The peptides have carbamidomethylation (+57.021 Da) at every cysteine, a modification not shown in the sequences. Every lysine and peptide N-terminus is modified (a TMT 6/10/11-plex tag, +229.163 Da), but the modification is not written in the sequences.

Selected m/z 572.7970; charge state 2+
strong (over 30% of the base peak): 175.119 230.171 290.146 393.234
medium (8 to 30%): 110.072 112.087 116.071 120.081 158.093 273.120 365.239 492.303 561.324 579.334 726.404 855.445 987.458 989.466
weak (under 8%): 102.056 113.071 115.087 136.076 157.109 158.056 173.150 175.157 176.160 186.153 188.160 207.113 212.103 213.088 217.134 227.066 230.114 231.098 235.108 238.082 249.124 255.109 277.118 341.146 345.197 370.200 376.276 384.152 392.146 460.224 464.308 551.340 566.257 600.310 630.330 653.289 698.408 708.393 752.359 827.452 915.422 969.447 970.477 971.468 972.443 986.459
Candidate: YVSFEDR (prob. 99%)
PTMs: only the fixed ones; Calculated mass: 1143.5763 Da; Precursor error: +2.7 ppm; Intensity explained: 74%; Cleavages seen: 6 of 6; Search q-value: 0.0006; Protein: Four and a half LIM domains protein 3 (Fhl3, Q9R059); Precursor neutral mass: 1143.579 Da
Explained peaks:
- Imm-E, 102.056
- Imm-R-NH3, 112.087
- Imm-F, 120.081
- Imm-Y, 136.076
- y1-H2O, 157.109
- y1-NH3, 158.093
- y1, 175.119
- internal-SF-CO, 207.113
- intact tag, 230.171
- internal-SF, 235.108
- internal-FE-CO, 249.124
- y2-NH3, 273.120
- internal-FE, 277.118
- y2, 290.146
- a1, 365.239
- internal-FED, 392.146
- b1, 393.234
- a2, 464.308
- b2, 492.303
- a3, 551.340
- b3-H2O, 561.324
- y4, 566.257
- b3, 579.334
- y5, 653.289
- a4, 698.408
- b4-H2O, 708.393
- b4, 726.404
- y6, 752.359
- a5, 827.452
- b5, 855.445
- b6, 970.477

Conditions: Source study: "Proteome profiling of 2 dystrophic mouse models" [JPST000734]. The sample material stems from Mus musculus. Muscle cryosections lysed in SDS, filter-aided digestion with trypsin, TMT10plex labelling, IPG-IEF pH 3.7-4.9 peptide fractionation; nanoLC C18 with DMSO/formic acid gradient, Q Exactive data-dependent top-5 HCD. Sample details: strain: C57BL/6 background; material: tibialis anterior muscle; health: mixed: healthy and Duchenne muscular dystrophy models; time: 16 weeks of age; multiplexed genotypes: wild type, mdx, mdx52 (3 mice each); fraction: IEF fraction 39. Cleaved with trypsin. MS2 spectra: HCD, acquired on Q Exactive.